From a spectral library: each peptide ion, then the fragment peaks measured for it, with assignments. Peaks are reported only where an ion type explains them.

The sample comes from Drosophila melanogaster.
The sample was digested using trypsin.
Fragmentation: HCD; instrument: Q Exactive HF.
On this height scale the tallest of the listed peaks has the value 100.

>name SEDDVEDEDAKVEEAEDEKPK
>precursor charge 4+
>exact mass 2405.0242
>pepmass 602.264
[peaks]
1) 189.088 Th, 100 a_2
2) 199.072 Th, 12 b_2-H2O
3) 201.124 Th, 14 int(VE-CO)
4) 217.082 Th, 72 b_2
5) 227.067 Th, 12 int(ED-H2O)
6) 229.119 Th, 25 int(VE)
7) 231.062 Th, 38 int(DD)
8) 244.167 Th, 46 y_2
9) 245.077 Th, 14 int(ED)
10) 330.132 Th, 12 int(DDV)
11) 344.147 Th, 9 int(DVE)
12) 429.126 Th, 9 b_4-H2O
13) 447.140 Th, 16 b_4
14) 501.305 Th, 23 y_4
15) 546.207 Th, 9 b_5
16) 616.329 Th, 43 y_5
17) 677.855 Th, 10 y_12-H2O²⁺
18) 686.848 Th, 10 y_12²⁺
19) 744.362 Th, 17 y_13²⁺
20) 745.370 Th, 32 y_6
21) 816.408 Th, 34 y_7
22) 857.900 Th, 10 y_15-NH3²⁺
23) 866.400 Th, 41 y_15²⁺
24) 922.420 Th, 17 y_16-NH3²⁺
25) 930.927 Th, 58 y_16²⁺
26) 945.458 Th, 26 y_8
27) 1074.490 Th, 32 y_9
28) 1173.565 Th, 34 y_10
//
P(correct): 0.99

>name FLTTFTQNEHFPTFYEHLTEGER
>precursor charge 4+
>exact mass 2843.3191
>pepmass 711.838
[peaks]
1) 203.103 Th, 9 int(TT)
2) 215.139 Th, 17 int(LT)
3) 221.128 Th, 15 int(TF-CO)
4) 233.165 Th, 100 a_2
5) 249.124 Th, 15 int(TF)
6) 261.160 Th, 37 b_2
7) 285.137 Th, 9 int(HF)
8) 361.183 Th, 17 y_3
9) 362.210 Th, 11 b_3
10) 414.177 Th, 7 int(EHF)
11) 421.214 Th, 14 y_7²⁺
12) 445.247 Th, 9 b_4-H2O
13) 591.274 Th, 57 y_5
14) 691.318 Th, 8 y_11²⁺
15) 704.360 Th, 46 y_6
16) 739.846 Th, 32 y_12²⁺
17) 745.679 Th, 21 y_18³⁺
18) 794.703 Th, 21 y_19³⁺
19) 813.386 Th, 17 y_13²⁺
20) 828.722 Th, 10 b_20³⁺
21) 841.418 Th, 40 y_7
22) 862.080 Th, 14 y_21³⁺
23) 881.911 Th, 14 y_14²⁺
24) 946.443 Th, 10 y_15²⁺
25) 970.464 Th, 22 y_8
26) 1003.447 Th, 15 y_16²⁺
27) 1058.975 Th, 14 y_17-NH3²⁺
28) 1118.017 Th, 21 y_18²⁺
29) 1133.531 Th, 25 y_9
30) 1191.550 Th, 18 y_19²⁺
31) 1381.615 Th, 13 y_11
32) 1478.702 Th, 56 y_12
33) 1625.754 Th, 12 y_13
34) 1626.747 Th, 14 y_13 13C
//
P(correct): 0.99

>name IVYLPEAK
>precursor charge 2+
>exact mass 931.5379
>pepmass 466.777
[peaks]
1) 70.066 Th, 14 Imm-P
2) 72.081 Th, 19 Imm-V
3) 84.045 Th, 4 Imm-E-H2O
4) 84.081 Th, 6 Imm-K-NH3
5) 86.097 Th, 100 Imm-L/I
6) 129.102 Th, 7 y_1-H2O
7) 130.086 Th, 4 y_1-NH3
8) 136.076 Th, 12 Imm-Y
9) 147.113 Th, 9 y_1
10) 185.165 Th, 51 a_2
11) 200.139 Th, 7 y_2-H2O
12) 211.145 Th, 3 int(LP)
13) 213.159 Th, 16 b_2
14) 218.150 Th, 15 y_2
15) 227.102 Th, 7 int(PE)
16) 249.160 Th, 4 int(YL-CO)
17) 277.153 Th, 4 int(YL)
18) 298.140 Th, 10 int(PEA)
19) 444.245 Th, 56 y_4
20) 557.328 Th, 9 y_5
21) 720.393 Th, 27 y_6
22) 819.457 Th, 7 y_7
//
P(correct): 0.99

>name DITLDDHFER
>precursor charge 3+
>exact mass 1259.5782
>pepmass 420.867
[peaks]
1) 88.040 Th, 3 a_1
2) 110.072 Th, 8 Imm-H
3) 120.082 Th, 10 Imm-F
4) 175.120 Th, 11 y_1
5) 187.145 Th, 51 int(IT-CO)
6) 201.124 Th, 100 a_2
7) 215.140 Th, 8 int(IT)
8) 229.119 Th, 9 b_2
9) 294.650 Th, 3 y_4²⁺
10) 304.163 Th, 6 y_2
11) 330.164 Th, 4 b_3
12) 400.671 Th, 4 y_6-H2O²⁺
13) 409.678 Th, 8 y_6²⁺
14) 451.231 Th, 13 y_3
15) 466.222 Th, 12 y_7²⁺
16) 516.746 Th, 14 y_8²⁺
17) 588.290 Th, 27 y_4
18) 703.315 Th, 16 y_5
19) 800.346 Th, 4 y_6-H2O
20) 818.346 Th, 52 y_6
21) 931.424 Th, 4 y_7
//
P(correct): 0.99

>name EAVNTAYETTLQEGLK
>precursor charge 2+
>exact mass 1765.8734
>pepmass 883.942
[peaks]
1) 129.103 Th, 5 y_1-H2O
2) 136.076 Th, 8 Imm-Y
3) 147.113 Th, 8 y_1
4) 173.093 Th, 9 a_2
5) 183.077 Th, 8 b_2-H2O
6) 198.089 Th, 5 int(NT-H2O)
7) 201.087 Th, 27 b_2
8) 214.119 Th, 9 int(VN)
9) 216.098 Th, 17 int(NT)
10) 282.144 Th, 9 b_3-H2O
11) 287.135 Th, 5 int(NTA)
12) 297.157 Th, 4 int(VNT-H2O)
13) 300.157 Th, 9 b_3
14) 315.168 Th, 6 int(VNT)
15) 317.220 Th, 9 y_3
16) 446.263 Th, 14 y_4
17) 497.236 Th, 14 b_5-H2O
18) 498.224 Th, 4 b_5-NH3
19) 557.295 Th, 9 y_5-NH3
20) 568.270 Th, 8 b_6-H2O
21) 569.262 Th, 8 b_6-NH3
22) 574.326 Th, 17 y_5
23) 586.293 Th, 4 b_6
24) 687.407 Th, 13 y_6
25) 725.378 Th, 5 y_13-H2O²⁺
26) 731.335 Th, 4 b_7-H2O
27) 788.452 Th, 17 y_7
28) 889.505 Th, 43 y_8
29) 1000.525 Th, 6 y_9-H2O
30) 1018.540 Th, 52 y_9
31) 1181.604 Th, 100 y_10
32) 1252.638 Th, 54 y_11
33) 1353.687 Th, 34 y_12
34) 1449.716 Th, 9 y_13-H2O
35) 1467.738 Th, 32 y_13
//
P(correct): 0.99